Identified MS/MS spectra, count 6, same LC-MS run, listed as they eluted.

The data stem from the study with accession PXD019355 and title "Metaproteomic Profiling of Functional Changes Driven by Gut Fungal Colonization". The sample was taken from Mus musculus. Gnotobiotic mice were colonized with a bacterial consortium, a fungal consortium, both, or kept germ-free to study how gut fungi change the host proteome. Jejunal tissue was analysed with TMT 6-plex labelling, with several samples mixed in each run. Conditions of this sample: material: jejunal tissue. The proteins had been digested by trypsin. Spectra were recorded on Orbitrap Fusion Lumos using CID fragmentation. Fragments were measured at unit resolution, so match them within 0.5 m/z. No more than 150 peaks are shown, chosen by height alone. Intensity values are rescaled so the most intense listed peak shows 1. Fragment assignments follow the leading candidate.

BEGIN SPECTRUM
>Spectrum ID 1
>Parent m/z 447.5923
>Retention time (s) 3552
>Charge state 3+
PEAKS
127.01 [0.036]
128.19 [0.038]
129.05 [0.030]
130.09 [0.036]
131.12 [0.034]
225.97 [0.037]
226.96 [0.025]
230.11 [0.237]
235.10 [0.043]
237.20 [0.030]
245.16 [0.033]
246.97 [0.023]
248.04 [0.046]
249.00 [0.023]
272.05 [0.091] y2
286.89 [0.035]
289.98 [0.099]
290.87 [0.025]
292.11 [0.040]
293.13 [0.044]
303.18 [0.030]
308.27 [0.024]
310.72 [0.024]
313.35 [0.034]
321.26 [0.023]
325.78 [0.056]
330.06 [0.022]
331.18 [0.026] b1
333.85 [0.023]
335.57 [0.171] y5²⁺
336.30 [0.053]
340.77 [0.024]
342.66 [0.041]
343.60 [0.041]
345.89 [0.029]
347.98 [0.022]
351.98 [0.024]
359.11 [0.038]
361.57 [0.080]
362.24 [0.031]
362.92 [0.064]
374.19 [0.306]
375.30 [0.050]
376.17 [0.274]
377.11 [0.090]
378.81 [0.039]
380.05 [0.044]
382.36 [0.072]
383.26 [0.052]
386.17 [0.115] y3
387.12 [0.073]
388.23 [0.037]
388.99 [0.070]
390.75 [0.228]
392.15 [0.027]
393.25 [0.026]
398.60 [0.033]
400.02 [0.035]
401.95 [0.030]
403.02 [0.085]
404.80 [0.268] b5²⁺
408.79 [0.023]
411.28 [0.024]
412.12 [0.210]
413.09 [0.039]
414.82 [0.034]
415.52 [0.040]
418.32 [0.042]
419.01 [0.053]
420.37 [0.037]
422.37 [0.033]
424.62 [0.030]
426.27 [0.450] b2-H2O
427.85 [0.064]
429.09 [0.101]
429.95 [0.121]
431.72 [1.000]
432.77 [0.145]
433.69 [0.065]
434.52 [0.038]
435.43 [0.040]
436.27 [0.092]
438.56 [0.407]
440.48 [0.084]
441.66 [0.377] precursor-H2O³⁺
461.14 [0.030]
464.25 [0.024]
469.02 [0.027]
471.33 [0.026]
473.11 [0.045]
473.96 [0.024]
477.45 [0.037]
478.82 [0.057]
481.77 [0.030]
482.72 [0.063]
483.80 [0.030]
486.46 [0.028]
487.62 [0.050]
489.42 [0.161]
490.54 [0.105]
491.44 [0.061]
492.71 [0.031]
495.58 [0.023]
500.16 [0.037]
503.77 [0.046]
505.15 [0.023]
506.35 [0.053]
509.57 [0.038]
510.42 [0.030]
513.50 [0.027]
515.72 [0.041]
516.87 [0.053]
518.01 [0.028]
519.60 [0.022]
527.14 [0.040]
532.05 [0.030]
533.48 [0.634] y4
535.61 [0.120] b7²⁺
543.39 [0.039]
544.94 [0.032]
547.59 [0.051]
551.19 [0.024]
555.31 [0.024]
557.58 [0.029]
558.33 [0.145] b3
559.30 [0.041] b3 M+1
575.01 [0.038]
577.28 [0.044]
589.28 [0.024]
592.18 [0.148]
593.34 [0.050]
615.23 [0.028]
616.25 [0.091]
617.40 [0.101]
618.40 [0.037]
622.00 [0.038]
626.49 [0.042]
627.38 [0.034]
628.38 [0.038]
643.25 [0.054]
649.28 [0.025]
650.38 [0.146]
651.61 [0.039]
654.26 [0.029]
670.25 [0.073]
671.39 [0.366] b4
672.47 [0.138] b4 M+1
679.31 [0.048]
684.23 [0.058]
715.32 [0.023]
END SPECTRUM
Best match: [TMT6plex]-TLNLHFNPR
Confidence in the match: 85%
PTMs: a TMT 6/10/11-plex tag on the N-terminus | Calculated monoisotopic mass: 1339.7564 Da | Precursor mass error: -1.0 ppm | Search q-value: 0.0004

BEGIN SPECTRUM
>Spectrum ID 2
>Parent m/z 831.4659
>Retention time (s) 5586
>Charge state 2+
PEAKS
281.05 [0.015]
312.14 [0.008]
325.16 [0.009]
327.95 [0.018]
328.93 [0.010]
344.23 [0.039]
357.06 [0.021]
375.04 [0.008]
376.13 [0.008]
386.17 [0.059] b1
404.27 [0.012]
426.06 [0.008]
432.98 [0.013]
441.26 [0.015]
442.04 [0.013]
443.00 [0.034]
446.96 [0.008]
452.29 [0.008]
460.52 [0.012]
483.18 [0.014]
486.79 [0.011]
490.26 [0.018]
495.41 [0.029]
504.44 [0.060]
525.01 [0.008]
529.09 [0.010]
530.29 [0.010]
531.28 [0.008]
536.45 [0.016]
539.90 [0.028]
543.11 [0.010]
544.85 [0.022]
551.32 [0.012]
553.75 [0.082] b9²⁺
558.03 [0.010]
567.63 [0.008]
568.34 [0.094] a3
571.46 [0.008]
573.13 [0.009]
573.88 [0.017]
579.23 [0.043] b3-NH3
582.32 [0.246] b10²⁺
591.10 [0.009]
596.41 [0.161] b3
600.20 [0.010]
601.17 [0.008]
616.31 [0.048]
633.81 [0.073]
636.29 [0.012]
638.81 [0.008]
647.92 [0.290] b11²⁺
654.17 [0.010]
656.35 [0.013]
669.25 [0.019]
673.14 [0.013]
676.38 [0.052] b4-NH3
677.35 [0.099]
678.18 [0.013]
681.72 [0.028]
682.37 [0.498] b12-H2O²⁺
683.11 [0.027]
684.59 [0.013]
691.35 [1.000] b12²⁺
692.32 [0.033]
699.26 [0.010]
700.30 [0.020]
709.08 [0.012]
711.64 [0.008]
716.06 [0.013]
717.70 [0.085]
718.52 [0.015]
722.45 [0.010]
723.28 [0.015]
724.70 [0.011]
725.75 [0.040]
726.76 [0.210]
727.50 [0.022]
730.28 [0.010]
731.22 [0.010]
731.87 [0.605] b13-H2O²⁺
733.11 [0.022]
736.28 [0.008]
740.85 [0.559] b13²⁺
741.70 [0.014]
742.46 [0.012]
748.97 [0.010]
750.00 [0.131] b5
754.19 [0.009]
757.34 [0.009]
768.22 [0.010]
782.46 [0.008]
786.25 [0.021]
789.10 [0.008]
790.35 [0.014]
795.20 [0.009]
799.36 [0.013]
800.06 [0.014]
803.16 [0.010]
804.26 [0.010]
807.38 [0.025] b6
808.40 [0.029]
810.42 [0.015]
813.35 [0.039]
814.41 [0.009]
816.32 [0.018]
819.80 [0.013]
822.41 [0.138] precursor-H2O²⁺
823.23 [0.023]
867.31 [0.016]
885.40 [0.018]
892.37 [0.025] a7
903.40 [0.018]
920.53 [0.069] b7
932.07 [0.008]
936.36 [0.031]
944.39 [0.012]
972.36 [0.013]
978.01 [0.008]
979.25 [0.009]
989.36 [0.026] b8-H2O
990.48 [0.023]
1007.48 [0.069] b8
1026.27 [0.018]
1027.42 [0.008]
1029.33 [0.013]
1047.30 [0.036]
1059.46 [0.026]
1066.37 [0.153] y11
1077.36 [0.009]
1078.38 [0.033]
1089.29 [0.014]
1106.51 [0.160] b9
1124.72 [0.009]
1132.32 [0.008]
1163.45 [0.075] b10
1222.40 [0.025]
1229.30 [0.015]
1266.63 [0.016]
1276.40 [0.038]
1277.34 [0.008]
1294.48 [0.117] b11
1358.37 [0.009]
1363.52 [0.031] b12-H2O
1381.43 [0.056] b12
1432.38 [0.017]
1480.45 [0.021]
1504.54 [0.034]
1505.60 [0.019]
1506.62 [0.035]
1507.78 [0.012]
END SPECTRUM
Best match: [TMT6plex]-RPIPGGLSVGMSVY
Confidence in the match: 99%
PTMs: a TMT 6/10/11-plex tag on the N-terminus | Calculated monoisotopic mass: 1660.9174 Da | Precursor mass error: -0.1 ppm | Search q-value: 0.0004

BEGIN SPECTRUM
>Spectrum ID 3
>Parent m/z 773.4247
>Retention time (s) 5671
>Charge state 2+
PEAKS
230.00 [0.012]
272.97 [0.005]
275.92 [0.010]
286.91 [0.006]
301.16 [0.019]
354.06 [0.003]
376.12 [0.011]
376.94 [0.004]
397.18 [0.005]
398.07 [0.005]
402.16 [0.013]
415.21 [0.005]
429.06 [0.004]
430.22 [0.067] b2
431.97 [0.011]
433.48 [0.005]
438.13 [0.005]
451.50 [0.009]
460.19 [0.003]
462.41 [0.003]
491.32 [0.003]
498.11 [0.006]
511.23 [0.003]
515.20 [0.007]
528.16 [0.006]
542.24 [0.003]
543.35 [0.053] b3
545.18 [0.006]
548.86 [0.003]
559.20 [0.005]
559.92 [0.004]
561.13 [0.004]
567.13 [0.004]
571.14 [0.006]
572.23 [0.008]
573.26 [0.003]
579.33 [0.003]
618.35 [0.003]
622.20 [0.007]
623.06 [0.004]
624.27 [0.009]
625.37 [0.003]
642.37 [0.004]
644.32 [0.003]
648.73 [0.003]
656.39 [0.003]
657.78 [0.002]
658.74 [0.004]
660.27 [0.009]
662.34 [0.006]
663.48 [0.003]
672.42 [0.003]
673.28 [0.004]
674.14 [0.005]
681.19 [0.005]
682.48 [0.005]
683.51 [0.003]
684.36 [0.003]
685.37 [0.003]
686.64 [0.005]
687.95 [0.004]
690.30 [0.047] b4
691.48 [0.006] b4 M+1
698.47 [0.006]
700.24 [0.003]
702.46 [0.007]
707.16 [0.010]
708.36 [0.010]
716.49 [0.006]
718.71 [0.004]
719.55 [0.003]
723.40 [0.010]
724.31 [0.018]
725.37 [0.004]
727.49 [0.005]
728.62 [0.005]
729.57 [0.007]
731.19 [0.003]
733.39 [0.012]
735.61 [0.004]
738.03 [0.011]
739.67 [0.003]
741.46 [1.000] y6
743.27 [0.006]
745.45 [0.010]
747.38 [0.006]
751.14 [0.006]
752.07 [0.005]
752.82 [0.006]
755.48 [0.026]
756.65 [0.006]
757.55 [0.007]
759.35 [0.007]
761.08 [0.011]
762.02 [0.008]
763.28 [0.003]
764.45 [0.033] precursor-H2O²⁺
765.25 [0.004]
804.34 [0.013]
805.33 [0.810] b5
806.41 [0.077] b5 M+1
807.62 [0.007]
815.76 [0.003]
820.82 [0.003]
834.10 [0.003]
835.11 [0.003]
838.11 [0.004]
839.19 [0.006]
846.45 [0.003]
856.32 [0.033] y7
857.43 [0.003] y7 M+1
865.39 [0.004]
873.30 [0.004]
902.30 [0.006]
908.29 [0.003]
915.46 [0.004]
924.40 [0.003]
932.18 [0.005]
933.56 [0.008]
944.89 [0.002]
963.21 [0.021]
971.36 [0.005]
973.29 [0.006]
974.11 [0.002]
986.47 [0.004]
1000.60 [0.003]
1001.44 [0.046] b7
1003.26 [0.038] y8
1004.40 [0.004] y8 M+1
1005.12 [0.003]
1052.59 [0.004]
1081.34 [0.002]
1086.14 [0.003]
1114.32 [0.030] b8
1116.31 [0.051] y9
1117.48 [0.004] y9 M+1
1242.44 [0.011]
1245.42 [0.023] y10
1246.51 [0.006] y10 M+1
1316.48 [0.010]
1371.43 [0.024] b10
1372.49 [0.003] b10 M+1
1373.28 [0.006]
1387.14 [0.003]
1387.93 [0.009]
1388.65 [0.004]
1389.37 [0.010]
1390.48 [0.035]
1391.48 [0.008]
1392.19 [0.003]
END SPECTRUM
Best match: [TMT6plex]-AELFDPVIQER
Confidence in the match: 99%
PTMs: a TMT 6/10/11-plex tag on the N-terminus | Calculated monoisotopic mass: 1544.8401 Da | Precursor mass error: -3.4 ppm | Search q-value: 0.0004

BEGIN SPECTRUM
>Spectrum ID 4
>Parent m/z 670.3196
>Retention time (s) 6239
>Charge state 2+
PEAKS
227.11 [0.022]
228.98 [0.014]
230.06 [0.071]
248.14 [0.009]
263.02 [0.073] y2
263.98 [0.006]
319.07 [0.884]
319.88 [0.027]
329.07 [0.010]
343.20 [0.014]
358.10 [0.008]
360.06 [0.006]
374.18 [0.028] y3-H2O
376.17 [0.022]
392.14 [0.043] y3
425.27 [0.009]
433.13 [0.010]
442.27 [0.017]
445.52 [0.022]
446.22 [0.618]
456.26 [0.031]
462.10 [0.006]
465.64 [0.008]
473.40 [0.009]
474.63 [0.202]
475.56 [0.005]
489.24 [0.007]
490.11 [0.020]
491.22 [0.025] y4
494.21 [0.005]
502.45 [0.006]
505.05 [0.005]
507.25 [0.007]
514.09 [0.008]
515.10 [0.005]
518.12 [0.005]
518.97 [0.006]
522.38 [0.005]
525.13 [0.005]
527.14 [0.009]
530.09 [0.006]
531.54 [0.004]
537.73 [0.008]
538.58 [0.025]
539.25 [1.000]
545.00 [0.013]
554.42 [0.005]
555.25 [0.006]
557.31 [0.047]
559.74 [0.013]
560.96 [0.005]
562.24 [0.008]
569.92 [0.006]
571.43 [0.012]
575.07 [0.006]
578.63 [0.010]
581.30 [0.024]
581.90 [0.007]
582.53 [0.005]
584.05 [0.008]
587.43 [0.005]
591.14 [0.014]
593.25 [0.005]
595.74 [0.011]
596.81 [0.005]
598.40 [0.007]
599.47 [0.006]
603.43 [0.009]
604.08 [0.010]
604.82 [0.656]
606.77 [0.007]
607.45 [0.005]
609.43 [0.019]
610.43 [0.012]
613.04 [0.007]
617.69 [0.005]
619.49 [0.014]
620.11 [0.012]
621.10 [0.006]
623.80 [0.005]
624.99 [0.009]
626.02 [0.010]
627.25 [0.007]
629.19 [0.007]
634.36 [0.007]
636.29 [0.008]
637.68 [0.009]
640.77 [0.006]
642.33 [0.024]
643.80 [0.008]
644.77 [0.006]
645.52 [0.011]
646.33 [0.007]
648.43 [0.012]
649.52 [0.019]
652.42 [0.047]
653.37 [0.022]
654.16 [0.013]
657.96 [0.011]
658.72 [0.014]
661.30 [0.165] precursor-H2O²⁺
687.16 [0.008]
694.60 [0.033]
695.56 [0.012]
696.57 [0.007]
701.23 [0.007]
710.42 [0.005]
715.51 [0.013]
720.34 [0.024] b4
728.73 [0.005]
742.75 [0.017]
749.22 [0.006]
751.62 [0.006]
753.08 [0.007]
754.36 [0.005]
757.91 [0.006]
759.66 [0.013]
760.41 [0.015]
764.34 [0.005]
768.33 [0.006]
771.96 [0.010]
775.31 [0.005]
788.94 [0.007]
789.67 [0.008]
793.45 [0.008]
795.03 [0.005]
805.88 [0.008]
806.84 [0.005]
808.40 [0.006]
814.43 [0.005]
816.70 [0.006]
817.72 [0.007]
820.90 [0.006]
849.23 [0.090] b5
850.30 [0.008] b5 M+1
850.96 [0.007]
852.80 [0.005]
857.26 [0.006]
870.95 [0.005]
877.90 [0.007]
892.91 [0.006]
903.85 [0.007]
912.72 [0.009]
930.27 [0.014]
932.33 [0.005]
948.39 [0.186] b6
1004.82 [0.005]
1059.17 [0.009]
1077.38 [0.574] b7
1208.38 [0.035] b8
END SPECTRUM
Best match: [TMT6plex]-MTEEEVEML
Confidence in the match: 99%
PTMs: a TMT 6/10/11-plex tag on the N-terminus | Calculated monoisotopic mass: 1338.6250 Da | Precursor mass error: -0.3 ppm | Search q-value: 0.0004

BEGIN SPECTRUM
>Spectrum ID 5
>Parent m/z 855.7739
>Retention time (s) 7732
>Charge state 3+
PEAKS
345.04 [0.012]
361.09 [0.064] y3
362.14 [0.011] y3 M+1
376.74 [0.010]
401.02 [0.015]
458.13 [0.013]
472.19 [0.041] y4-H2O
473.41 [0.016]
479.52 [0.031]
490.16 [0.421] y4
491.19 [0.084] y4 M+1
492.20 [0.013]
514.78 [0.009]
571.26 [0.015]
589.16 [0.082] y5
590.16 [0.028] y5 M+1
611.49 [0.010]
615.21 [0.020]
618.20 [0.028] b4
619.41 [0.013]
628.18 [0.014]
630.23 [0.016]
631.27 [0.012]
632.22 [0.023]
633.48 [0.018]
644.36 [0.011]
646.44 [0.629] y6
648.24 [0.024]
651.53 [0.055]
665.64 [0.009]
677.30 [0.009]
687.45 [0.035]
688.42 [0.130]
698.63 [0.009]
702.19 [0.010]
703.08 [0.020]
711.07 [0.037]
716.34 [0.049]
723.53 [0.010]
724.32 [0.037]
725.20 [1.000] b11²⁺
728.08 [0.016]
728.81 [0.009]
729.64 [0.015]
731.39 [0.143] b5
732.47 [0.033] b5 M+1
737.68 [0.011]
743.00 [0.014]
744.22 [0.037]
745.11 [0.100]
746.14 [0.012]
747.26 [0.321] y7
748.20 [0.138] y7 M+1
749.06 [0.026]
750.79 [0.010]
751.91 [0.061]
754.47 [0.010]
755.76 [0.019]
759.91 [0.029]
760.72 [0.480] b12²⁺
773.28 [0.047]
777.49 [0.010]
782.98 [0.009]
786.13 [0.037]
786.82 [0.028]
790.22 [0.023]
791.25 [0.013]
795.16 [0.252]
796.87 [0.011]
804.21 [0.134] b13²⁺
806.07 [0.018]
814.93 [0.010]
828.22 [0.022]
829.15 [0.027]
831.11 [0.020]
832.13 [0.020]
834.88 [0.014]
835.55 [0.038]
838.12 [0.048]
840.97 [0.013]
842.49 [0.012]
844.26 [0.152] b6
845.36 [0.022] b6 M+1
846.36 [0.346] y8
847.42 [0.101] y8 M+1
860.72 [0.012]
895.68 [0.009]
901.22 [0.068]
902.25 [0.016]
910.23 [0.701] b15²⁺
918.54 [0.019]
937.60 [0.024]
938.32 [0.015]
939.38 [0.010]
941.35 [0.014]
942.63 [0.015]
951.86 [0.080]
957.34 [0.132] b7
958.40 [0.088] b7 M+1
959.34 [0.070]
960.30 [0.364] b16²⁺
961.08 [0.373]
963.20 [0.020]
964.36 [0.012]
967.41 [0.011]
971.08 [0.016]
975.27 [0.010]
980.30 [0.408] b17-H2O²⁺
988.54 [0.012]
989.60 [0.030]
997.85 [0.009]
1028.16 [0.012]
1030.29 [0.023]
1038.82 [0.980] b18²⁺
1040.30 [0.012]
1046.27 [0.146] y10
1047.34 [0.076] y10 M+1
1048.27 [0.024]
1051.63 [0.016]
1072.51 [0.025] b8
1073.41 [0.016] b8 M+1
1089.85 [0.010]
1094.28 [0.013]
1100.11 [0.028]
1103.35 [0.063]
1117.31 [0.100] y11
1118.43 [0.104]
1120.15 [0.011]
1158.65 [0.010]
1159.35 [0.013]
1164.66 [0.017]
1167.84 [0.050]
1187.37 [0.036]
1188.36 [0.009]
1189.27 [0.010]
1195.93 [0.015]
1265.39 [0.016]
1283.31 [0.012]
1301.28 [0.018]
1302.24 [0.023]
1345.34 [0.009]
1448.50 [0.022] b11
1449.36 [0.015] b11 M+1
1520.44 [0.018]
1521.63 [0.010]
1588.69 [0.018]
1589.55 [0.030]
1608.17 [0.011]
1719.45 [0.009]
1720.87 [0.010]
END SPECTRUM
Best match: [TMT6plex]-AADMILLDDNFASIVTGVEEGR
Confidence in the match: 99%
PTMs: a TMT 6/10/11-plex tag on the N-terminus | Calculated monoisotopic mass: 2564.2995 Da | Precursor mass error: +0.1 ppm | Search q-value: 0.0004

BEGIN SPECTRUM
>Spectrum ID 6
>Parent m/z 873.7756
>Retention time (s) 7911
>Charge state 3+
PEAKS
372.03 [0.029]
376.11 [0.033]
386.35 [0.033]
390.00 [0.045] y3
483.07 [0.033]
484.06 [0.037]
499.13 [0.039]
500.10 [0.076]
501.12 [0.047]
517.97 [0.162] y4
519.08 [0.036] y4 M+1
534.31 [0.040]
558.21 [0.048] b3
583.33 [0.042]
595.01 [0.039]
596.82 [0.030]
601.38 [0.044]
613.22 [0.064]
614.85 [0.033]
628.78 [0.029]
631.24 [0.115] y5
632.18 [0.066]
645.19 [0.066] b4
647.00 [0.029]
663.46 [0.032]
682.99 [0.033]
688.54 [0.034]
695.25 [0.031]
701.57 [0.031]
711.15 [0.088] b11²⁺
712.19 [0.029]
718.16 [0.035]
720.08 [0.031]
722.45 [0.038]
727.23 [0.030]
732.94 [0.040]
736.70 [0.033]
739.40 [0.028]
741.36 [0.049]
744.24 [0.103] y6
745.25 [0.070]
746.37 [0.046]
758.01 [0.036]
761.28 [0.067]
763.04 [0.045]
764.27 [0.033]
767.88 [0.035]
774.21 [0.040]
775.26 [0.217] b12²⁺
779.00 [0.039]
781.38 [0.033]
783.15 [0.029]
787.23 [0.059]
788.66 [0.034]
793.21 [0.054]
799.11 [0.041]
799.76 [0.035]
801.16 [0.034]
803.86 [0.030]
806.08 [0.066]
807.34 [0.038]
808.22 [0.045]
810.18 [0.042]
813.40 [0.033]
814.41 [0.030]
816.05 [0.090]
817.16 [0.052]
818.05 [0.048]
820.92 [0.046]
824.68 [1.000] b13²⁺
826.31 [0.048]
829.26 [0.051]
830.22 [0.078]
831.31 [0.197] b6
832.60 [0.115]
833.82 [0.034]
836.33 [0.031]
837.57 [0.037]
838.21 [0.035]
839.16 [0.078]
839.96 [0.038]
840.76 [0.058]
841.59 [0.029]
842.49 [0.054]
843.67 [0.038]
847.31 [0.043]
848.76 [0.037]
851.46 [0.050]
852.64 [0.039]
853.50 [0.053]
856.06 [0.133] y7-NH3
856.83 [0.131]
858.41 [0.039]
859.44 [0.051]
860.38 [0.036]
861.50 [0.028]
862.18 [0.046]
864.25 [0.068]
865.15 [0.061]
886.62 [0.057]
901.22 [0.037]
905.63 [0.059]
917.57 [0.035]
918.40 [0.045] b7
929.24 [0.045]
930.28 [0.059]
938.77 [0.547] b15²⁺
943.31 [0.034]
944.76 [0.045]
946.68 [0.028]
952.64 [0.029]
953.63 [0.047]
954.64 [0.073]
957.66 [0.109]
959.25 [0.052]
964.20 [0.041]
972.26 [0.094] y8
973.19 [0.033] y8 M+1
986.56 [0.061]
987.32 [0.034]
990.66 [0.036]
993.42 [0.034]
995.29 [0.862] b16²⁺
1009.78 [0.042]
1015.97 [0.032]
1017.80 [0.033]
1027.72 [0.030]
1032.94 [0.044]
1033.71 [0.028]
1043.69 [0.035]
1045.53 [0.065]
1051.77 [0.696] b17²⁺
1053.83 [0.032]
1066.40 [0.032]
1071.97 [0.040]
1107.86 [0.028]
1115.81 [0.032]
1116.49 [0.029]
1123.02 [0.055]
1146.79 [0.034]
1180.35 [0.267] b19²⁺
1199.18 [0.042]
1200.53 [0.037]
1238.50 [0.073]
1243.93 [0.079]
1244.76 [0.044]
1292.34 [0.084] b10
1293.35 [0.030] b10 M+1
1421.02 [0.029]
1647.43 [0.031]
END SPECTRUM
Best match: [TMT6plex]-TNLSSVSDC[Carbamidomethyl]VQQVVELLQEQN
Confidence in the match: 90%
PTMs: a TMT 6/10/11-plex tag on the N-terminus and carbamidomethylation on C9 | Calculated monoisotopic mass: 2618.3061 Da | Precursor mass error: -0.4 ppm | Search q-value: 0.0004